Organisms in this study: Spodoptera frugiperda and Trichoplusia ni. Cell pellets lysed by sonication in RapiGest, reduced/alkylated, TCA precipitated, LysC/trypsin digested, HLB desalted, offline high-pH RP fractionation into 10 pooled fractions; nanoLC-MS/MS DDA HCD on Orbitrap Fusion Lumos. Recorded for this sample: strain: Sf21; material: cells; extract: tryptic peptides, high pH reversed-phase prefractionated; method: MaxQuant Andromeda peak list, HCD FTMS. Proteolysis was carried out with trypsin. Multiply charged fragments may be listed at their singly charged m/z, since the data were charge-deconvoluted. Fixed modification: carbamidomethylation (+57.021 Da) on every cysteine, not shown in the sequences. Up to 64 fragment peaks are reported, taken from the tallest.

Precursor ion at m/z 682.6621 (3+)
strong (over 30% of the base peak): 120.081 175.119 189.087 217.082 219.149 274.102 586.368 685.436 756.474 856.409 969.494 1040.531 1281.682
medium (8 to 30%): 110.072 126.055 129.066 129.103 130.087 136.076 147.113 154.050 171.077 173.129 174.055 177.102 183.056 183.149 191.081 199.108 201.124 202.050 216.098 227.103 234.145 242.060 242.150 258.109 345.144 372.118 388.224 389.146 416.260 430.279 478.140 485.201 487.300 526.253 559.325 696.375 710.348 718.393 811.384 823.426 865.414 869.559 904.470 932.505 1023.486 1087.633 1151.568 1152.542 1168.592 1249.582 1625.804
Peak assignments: 175.119: y1 +R, 430.279: y4 +AAL, 559.325: y5 +E, 696.375: y6 +H, 856.409: y7 +C, 969.494: y8 +L, 1040.531: y9 +A, 1168.592: y10 +Q, 1281.682: y11 +L, 1625.804: y15, 217.082: b2 +SE, 274.102: b3 +G, 1151.568: y10-NH3, 189.087: a2, 1023.486: prec++, 129.066: int(GA), 216.098: int(SGA), 242.150: int(LQ), 258.109: int(GAE), 110.072: Imm-H, 120.081: Imm-F
Best match: SEGFSGAELQALCHEAALR
Certainty: 0.99
Next best: none
Modified residues: only the fixed ones; Monoisotopic mass: 2044.9636 Da; Precursor mass error: +0.4 ppm; Intensity explained: 44%; Backbone bonds with an ion: 12 of 18; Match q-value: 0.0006; Observed mass: 2044.964 Da; Residues whose order the peaks leave open: S1-E2, S5-E8, A16-L18